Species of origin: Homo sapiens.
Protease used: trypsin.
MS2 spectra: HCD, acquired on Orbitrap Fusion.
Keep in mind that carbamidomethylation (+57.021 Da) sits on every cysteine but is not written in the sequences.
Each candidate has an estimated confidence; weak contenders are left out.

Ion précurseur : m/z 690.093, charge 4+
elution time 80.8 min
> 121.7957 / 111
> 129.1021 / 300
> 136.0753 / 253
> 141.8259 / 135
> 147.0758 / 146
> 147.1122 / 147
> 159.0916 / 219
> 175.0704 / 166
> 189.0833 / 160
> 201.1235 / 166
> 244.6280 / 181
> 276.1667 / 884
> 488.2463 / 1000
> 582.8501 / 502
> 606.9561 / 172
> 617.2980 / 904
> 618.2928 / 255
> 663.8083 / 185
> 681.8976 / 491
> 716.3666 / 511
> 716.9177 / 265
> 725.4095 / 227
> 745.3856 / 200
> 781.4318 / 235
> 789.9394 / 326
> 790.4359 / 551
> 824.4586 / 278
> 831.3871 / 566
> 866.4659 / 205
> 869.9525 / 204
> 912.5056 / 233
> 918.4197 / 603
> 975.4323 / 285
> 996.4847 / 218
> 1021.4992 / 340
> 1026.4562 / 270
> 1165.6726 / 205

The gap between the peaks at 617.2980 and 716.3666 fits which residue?
A residue mass of 99.0684, that of valine (V), matches the observed gap of 99.0686.

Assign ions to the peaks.
y2 (276.1667), y4 (488.2463), y4++ (244.6280), y5 (617.2980), y6 (716.3666), y7 (831.3871), y8 (918.4197), y18++ (1026.4562), b11++ (582.8501), b13++ (681.8976), b14++ (725.4095), b15++ (789.9394), b16++ (869.9525), b19++ (1021.4992), b15-NH3++ (781.4318), b15++ M+1 (790.4359)

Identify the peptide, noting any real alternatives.
KLGPGRPLPTFPTSECTSDVEPDTR, probability 99%

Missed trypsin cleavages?
1, located after K1.